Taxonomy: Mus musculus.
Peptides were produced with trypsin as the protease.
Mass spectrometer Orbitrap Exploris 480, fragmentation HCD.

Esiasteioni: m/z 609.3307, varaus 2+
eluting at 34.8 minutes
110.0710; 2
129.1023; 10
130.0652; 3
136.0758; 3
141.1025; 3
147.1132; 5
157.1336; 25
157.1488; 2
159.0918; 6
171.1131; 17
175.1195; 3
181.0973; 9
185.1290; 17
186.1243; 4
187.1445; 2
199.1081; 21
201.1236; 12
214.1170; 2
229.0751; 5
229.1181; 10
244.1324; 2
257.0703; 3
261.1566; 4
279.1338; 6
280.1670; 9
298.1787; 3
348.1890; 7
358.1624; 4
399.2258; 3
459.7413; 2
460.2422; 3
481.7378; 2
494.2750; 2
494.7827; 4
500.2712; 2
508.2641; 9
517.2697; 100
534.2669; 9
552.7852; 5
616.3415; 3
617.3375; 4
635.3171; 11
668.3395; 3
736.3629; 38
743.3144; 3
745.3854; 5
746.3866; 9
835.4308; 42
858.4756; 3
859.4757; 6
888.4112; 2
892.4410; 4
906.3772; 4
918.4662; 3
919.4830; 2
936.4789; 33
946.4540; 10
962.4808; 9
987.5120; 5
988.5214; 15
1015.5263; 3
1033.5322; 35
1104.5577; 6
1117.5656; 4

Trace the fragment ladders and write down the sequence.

Precursor (2+) at m/z 609.3307: neutral mass 1216.647 Da.

y ladder from the C-terminus, baseline water + proton = 19.018:
y1 147.1132: +128.0954 = K
y2 261.1566: +114.0434 = N
y3 348.1890: +87.0324 = S
y4 534.2669: +186.0779 = W
y5 635.3171: +101.0502 = T
y6 736.3629: +101.0458 = T
y7 835.4308: +99.0679 = V
y8 936.4789: +101.0481 = T
y9 1033.5322: +97.0533 = P
y10 1104.5577: +71.0255 = A
MH+ exceeds the last y ion by 113.10, corresponding to L/I

The matching sequence is IAPTVTTWSNK, which has a calculated mass of 1216.645 Da. Telling L from I takes more than these masses.

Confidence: very strong
Ion assignments:
129.10 → y1-H2O
147.11 → y1
157.13 → a2
159.09 → Imm-W
171.11 → int(PT-CO)
181.10 → int(PT-H2O)
185.13 → b2
199.11 → int(PT)
201.12 → int(TV)
244.13 → y2-NH3
261.16 → y2
280.17 → int(PTV-H2O)
298.18 → int(PTV)
348.19 → y3
399.23 → int(PTVT)
459.74 → y8-H2O 2+
500.27 → int(PTVTT)
508.26 → y9-H2O 2+
517.27 → y9 2+
534.27 → y4
552.79 → y10 2+
635.32 → y5
736.36 → y6
835.43 → y7
918.47 → y8-H2O
936.48 → y8
1015.53 → y9-H2O
1033.53 → y9
1104.56 → y10
Probable second peptide in the scan: VEELEQELAR [z=2] - y1 175.12, b2 229.12, b3 358.16, y5 616.34, y6 745.39, y8 987.51